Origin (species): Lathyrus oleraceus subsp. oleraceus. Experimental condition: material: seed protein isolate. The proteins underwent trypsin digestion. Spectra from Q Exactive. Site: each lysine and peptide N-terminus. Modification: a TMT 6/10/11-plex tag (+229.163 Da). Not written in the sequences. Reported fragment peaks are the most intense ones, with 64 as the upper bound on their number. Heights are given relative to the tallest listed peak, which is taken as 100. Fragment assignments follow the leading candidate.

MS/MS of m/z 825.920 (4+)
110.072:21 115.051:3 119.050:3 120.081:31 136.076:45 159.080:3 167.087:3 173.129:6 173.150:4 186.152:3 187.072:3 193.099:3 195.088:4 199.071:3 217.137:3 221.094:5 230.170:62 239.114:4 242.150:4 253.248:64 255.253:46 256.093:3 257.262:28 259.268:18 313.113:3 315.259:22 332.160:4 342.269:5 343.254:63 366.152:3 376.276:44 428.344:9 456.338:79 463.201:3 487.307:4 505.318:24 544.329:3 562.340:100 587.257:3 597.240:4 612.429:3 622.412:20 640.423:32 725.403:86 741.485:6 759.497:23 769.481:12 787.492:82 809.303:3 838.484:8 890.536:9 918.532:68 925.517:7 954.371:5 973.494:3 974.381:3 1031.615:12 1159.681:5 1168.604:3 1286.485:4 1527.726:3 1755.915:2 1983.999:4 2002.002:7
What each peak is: y1 (376.276), y2 (505.318), y3 (562.340), y4 (725.403), y5 (838.484), y6 (925.517), y9 (1168.604), y13 (1527.726), b1 (343.254), b2 (456.338), b4 (640.423), b5 (787.492), b6 (918.532), b7 (1031.615), b8 (1159.681), b17 (2002.002), y2-H2O (487.307), y3-H2O (544.329), b4-H2O (622.412), b5-H2O (769.481), b14-H2O (1755.915), b17-H2O (1983.999), a1 (315.259), a2 (428.344), a4 (612.429), a5 (759.497), a6 (890.536), internal GG (115.051), internal GE (187.072), internal YG-CO (193.099), internal HG (195.088), internal YG (221.094), internal TH (239.114), internal IQ (242.150), internal PSF (332.160), internal HGNG (366.152), internal PSFM (463.201), imm(H) (110.072), imm(F) (120.081), imm(Y) (136.076), cleaved tag (230.170)
Best match: IIPSFMIQGGDFTHGNGMGGESIYGEK
Match probability: 99%
Other possibilities: none
Mods: only the fixed ones | Calculated monoisotopic mass: 3299.6361 Da | Matched intensity: 80% | Bond coverage: 16 of 26 | Protein: Peptidyl-prolyl cis-trans isomerase (KIW84_054515, A0A9D4WVJ0) | Residues: 117-143 | Neutral mass: 3299.651 Da | Order not shown by the fragments: P3-S4, G9-H14, G15-G17, G19-E21